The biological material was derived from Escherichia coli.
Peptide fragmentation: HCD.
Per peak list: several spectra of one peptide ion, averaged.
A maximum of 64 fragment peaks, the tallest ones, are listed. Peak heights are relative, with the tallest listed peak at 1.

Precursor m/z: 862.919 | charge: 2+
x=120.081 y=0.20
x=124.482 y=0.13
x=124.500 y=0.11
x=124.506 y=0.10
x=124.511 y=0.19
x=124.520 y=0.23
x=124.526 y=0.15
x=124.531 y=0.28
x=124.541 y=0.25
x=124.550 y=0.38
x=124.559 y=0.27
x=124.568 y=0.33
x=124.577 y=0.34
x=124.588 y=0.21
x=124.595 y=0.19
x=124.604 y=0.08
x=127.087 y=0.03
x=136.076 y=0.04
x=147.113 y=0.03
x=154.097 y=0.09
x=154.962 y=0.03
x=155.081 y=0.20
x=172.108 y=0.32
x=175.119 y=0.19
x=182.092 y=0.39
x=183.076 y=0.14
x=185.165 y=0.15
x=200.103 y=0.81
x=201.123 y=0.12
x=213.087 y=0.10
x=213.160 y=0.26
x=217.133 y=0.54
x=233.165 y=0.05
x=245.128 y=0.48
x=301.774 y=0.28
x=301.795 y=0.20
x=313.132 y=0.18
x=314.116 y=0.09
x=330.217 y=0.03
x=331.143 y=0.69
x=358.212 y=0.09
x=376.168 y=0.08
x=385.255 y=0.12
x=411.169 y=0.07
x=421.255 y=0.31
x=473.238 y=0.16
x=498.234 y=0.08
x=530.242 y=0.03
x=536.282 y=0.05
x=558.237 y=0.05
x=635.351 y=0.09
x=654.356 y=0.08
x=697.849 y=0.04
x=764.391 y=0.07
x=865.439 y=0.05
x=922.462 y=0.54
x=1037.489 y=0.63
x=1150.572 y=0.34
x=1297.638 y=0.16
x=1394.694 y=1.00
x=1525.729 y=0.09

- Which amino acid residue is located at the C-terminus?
  R, arginine.

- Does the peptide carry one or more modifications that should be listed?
  No reportable modification.

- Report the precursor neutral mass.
  The neutral mass is 1723.823 Da, from (m/z − 1.00728) × 2.

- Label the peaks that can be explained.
  175.119 = y1, 421.255 = y3, 536.282 = y4, 635.351 = y5, 764.391 = y6, 865.439 = y7, 922.462 = y8, 1037.489 = y9, 1150.572 = y10, 1297.638 = y11, 1394.694 = y12, 697.849 = y12++, 1525.729 = y13, 200.103 = b2, 331.143 = b3, 182.092 = b2-H2O, 183.076 = b2-NH3, 313.132 = b3-H2O, 314.116 = b3-NH3, 411.169 = b4-NH3, 558.237 = b5-NH3, 172.108 = a2, 217.133 = int. PF-CO, 245.128 = int. PF, 358.212 = int. PFI, 376.168 = int. MPF, 473.238 = int. PFID, 120.081 = imm(F)

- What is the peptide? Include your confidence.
    QAMPFIDGTEVDFVR, probability 99%

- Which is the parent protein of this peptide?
  Iron-sulfur cluster assembly protein SufA (sufA, P77667), residues 82 to 96.

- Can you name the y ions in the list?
  y1, y3, y4, y5, y6, y7, y8, y9, y10, y11, y12 and y13.

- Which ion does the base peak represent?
  m/z: 1394.694 | Ion: y12 | Description: the last 12 residues (PFIDGTEVDFVR), charge 1+

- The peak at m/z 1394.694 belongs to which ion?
  m/z 1394.694 is y12: the last 12 residues (PFIDGTEVDFVR), charge 1+.